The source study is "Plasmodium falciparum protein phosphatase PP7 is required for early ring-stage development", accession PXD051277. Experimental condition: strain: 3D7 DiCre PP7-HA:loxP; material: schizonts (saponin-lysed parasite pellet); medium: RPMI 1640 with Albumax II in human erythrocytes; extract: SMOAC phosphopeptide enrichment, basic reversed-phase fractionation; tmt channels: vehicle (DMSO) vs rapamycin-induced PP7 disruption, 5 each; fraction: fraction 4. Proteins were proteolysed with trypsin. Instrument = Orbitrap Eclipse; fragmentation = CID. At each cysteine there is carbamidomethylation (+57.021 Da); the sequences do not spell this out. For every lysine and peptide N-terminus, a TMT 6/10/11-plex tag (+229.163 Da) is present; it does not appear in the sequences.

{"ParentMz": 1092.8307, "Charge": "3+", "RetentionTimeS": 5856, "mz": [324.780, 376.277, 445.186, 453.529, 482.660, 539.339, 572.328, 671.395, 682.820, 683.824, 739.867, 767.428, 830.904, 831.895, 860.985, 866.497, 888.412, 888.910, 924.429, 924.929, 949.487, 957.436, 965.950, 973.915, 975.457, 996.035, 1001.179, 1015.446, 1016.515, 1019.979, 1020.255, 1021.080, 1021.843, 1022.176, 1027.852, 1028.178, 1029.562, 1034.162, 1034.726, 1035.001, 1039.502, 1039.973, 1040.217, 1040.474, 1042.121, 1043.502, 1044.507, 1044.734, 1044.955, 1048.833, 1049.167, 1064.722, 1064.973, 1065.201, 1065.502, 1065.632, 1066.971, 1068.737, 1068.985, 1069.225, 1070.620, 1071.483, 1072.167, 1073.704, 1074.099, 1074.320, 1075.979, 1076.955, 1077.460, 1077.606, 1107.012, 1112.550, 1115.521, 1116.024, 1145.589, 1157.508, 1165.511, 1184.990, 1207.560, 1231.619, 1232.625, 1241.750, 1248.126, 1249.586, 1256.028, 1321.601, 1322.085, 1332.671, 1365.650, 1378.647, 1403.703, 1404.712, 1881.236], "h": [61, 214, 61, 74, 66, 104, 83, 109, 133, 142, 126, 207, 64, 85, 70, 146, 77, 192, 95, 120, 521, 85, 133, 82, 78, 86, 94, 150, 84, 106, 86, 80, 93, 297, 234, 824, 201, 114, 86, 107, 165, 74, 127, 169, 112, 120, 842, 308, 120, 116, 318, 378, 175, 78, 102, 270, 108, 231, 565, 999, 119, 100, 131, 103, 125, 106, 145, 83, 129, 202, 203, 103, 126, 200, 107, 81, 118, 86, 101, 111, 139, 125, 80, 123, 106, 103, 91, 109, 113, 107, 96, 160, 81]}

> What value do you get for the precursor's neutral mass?
Applying (m/z − 1.00728) × 3 yields 3275.470 Da.

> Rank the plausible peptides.
NEVVYDYHDIS[+79.9663]NDATSDYVNNYK (prob. 99%)

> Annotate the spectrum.
y(1): 376.277
y(2): 539.339
b(3): 572.328
b(4): 671.395
b(9)++: 682.820
y(4): 767.428
b(12)-H3PO4++: 830.904
y(5): 866.497
b(13)-H3PO4++: 888.412
b(6): 949.487
y(6): 1029.562
b(7): 1112.550
y(17)-H3PO4++: 1115.521
y(17)-H3PO4++ isotope: 1116.024
y(8): 1231.619
y(8) isotope: 1232.625
y(9): 1332.671
y(10): 1403.703
y(10) isotope: 1404.712

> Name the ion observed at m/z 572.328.
That's b(3) at m/z 572.328, in other words the first 3 residues (NEV), charge 1+.

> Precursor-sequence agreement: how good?
m/z (calc) = 1092.8307; error = 0.0 ppm.

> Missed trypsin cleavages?
It has none.

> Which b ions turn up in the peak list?
b3, b4, b6, b7 and b9.